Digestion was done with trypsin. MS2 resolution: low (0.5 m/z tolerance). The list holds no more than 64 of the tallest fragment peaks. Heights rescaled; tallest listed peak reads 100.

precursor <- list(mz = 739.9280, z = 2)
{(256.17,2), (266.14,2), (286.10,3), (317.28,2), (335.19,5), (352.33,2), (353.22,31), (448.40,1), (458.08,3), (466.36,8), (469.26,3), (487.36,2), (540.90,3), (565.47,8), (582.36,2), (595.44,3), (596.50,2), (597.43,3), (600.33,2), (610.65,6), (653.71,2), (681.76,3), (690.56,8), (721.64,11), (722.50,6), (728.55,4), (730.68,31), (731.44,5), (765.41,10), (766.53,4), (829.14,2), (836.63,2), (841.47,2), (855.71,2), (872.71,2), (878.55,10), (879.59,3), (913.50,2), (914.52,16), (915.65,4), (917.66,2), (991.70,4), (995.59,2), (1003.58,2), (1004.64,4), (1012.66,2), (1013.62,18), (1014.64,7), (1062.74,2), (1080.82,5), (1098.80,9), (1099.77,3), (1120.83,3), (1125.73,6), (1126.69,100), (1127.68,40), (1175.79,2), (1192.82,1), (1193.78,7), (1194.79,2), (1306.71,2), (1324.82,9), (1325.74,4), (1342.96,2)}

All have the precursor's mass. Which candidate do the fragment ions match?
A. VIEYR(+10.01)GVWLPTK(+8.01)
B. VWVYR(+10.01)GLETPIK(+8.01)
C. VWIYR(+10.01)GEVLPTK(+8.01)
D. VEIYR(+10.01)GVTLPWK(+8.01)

VWIYR(+10.01)GEVLPTK(+8.01), option C. Per candidate, the matched b and y ions number 9 for A, 9 for B, 17 for C and 4 for D.

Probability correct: 0.99
Labelled peaks:
ion	m/z
b9	1126.69
b9 13C	1127.68
parent-H2O++	730.68
y3	353.22
b8	1013.62
b7	914.52
b11	1324.82
a9	1098.80
y5	565.47
y4	466.36
y11++	690.56
y10	1193.78
b8 13C	1014.64
y9	1080.82
y3-H2O	335.19
b5	728.55
b11 13C	1325.74
b7 13C	915.65
y10++	597.43
y9++	540.90
b2	286.10
y9-H2O	1062.74
y10-H2O	1175.79
y10 13C	1194.79
b8-H2O	995.59
y2	256.17
y8	917.66
y4-H2O	448.40